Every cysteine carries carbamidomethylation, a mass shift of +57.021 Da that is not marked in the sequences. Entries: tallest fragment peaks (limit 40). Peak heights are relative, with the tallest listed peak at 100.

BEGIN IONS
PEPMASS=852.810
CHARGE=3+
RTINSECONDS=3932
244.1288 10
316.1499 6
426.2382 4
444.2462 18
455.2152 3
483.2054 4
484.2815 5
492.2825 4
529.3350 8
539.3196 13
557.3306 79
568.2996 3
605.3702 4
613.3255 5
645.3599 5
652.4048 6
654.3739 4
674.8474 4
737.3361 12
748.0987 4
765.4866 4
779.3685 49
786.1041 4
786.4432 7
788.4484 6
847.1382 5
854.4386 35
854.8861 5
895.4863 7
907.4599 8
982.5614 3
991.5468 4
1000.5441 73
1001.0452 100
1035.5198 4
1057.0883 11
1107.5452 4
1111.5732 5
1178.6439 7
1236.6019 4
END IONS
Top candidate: TVDKIPLSAGLLLEAQKPGTYGER
Confidence: very likely, 90%
Modified residues: none; Chemical formula: C114H190N30O36; Explained intensity: 80%; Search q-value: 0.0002; Order not fixed by the main ion series: T1-V2, S8-G10, L13-A15, P18-R24
Ions assigned: 244.1288 [int DK]; 316.1499 [b3]; 426.2382 [b4-H2O]; 444.2462 [b4]; 529.3350 [a5]; 539.3196 [b5-H2O]; 557.3306 [b5]; 652.4048 [b13-H2O²⁺]; 654.3739 [b6]; 674.8474 [y12²⁺]; 779.3685 [y7]; 786.1041 [y22³⁺]; 786.4432 [y22³⁺ iso1]; 847.1382 [precursor-NH3³⁺]; 895.4863 [y17²⁺]; 907.4599 [y8]; 982.5614 [b10]; 991.5468 [y19-H2O²⁺]; 1000.5441 [y19²⁺]; 1001.0452 [y19²⁺ iso1]; 1035.5198 [y9]; 1057.0883 [y20²⁺]; 1178.6439 [y22²⁺]

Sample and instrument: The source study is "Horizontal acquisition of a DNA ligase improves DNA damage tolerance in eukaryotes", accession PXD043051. Taxonomy: Adineta vaga. Sample details: material: whole animal soluble protein extract. The peptides result from digestion with trypsin. The instrument in this experiment was timsTOF Pro.